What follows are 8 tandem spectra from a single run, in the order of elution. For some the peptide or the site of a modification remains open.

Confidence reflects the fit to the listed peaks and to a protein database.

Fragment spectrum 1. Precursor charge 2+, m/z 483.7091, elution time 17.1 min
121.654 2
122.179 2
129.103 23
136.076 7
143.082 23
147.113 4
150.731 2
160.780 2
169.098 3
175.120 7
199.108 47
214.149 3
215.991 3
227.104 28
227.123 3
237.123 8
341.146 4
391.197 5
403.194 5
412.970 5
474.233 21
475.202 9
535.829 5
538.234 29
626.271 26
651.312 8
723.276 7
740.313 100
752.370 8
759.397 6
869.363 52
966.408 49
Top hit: no peptide assigned

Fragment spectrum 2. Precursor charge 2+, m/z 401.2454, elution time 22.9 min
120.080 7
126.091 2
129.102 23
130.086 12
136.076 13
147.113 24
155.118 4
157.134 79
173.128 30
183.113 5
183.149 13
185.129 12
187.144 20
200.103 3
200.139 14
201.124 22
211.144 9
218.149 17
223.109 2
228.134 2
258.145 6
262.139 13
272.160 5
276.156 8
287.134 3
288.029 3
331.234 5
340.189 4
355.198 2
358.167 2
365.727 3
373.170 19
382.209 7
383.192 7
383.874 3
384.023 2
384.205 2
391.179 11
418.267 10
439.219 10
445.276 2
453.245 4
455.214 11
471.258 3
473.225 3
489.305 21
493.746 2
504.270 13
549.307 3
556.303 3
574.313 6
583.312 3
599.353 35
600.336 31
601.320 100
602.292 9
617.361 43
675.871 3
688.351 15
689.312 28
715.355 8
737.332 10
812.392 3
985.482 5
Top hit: unassigned

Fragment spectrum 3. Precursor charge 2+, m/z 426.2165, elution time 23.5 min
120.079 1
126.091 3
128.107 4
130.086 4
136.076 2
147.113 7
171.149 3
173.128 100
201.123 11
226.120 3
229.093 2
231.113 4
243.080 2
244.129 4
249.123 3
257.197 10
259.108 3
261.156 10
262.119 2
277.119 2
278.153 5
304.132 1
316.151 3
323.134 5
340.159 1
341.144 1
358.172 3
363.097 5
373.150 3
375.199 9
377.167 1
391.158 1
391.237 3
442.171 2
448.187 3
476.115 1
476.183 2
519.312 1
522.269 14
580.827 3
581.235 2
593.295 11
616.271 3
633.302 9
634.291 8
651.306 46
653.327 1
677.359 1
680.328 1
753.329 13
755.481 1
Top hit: SIEFNNK, probability 90%
Molecular formula: C37H58N10O13 | Source protein: Heat shock protein 60 (PF3D7_1015600, Q8IJN9)
Ion assignments: [(147.113, "y1"), (261.156, "y2"), (375.199, "y3"), (522.269, "y4"), (651.306, "y5"), (201.123, "b2"), (130.086, "y1-NH3"), (244.129, "y2-NH3"), (358.172, "y3-NH3"), (633.302, "y5-H2O"), (173.128, "a2"), (229.093, "int NN"), (249.123, "int EF-CO"), (259.108, "int EF-H2O"), (262.119, "int FN"), (277.119, "int EF"), (373.150, "int EFN-H2O"), (391.158, "int EFN"), (120.079, "immonium F")]

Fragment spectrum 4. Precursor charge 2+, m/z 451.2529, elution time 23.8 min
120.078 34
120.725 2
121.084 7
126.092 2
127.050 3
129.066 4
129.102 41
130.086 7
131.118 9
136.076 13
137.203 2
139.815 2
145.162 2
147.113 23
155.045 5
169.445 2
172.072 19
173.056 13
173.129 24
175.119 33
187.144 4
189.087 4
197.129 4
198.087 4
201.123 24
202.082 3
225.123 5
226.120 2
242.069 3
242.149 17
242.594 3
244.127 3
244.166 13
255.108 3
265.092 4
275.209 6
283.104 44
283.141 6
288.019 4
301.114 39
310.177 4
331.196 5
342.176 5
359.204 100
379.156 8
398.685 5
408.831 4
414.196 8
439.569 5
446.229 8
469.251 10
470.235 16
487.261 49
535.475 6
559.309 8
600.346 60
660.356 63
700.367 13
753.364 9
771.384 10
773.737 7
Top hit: LQTIDSPK, probability 95%
Molecular formula: C39H68N10O14 | Source protein: Transcription elongation factor SPT5, putative (PF3D7_0610900, C6KSV4)
Ion assignments: [(147.113, "y1"), (244.166, "y2"), (331.196, "y3"), (446.229, "y4"), (559.309, "y5"), (660.356, "y6"), (242.149, "b2"), (129.102, "y1-H2O"), (130.086, "y1-NH3"), (771.384, "y7-NH3"), (225.123, "b2-NH3")]

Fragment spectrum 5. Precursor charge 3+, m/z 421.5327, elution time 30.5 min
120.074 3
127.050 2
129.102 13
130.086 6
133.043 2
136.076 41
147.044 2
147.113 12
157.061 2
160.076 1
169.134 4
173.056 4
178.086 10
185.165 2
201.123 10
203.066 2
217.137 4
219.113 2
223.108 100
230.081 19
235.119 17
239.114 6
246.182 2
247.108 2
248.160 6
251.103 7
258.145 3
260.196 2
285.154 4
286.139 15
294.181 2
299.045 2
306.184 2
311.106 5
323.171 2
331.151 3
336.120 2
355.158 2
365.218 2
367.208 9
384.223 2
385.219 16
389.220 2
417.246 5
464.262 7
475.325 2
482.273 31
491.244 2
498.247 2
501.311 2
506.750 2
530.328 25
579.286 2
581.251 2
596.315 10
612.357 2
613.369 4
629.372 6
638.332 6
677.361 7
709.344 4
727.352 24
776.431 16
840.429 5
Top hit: no reliable match

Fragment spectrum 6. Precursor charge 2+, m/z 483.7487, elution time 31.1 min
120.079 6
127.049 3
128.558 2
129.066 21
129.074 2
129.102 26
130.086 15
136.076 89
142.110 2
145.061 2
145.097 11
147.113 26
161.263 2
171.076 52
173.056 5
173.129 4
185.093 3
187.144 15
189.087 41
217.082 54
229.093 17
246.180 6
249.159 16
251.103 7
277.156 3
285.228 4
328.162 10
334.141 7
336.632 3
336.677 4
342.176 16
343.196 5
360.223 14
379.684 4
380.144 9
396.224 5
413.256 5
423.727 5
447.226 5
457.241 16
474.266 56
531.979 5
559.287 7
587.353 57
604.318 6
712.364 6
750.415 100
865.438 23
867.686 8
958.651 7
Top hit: TDYLNNVK, probability 99%
Molecular formula: C42H67N11O15
Ion assignments: [(147.113, "y1"), (246.180, "y2"), (360.223, "y3"), (474.266, "y4"), (587.353, "y5"), (750.415, "y6"), (865.438, "y7"), (217.082, "b2"), (380.144, "b3"), (129.102, "y1-H2O"), (130.086, "y1-NH3"), (343.196, "y3-NH3"), (457.241, "y4-NH3"), (189.087, "a2"), (229.093, "int NN"), (249.159, "int YL-CO"), (277.156, "int YL"), (328.162, "int NNV"), (342.176, "int LNN"), (136.076, "immonium Y")]

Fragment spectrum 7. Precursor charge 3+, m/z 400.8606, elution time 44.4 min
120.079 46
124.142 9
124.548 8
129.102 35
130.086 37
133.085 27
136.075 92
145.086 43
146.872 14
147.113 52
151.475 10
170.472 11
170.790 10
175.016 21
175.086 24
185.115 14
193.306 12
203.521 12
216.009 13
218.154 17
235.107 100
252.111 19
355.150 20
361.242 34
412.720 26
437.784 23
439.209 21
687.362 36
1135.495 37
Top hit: no reliable match

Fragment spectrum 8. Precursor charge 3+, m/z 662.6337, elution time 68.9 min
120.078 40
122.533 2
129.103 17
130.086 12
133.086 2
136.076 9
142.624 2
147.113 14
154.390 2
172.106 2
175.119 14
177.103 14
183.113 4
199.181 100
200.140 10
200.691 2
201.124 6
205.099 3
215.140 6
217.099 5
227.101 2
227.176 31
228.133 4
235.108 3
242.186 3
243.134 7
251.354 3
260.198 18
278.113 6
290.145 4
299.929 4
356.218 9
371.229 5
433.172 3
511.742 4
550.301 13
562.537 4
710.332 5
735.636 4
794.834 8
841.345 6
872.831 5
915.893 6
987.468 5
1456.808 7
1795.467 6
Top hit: unidentified

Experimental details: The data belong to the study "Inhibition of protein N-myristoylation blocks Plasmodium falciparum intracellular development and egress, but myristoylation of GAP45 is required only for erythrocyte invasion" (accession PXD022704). The sample derives from Plasmodium falciparum 3D7. The study tests how inhibiting N-myristoyltransferase with IMP-1002 during schizogony affects protein myristoylation in synchronized blood-stage Plasmodium falciparum. Parasites were metabolically labelled with the myristic acid analogue YnMyr for 11 hours (34 to 45 hours post-invasion) in the presence of IMP-1002 or DMSO. Labelled proteins were click-tagged, enriched on neutravidin and quantified label-free, with 3 biological replicates each injected 3 times. Saponin-lysed parasites; YnMyr-labelled proteins clicked to AzTB biotin, neutravidin-enriched, reduced, alkylated, on-bead trypsin digested, StageTip desalted; nanoLC C18 50 cm, Q Exactive DDA HCD, label-free quantification. Sample conditions: strain: 3D7; material: schizont-stage parasites (saponin-lysed infected erythrocytes); treatment: vehicle (DMSO); time: 11 hours labelling, 34 to 45 hours post-invasion; medium: RPMI 1640 with Albumax II; extract: YnMyr-labelled proteins, neutravidin enriched. Protein digestion was performed with trypsin. Spectra from Q Exactive.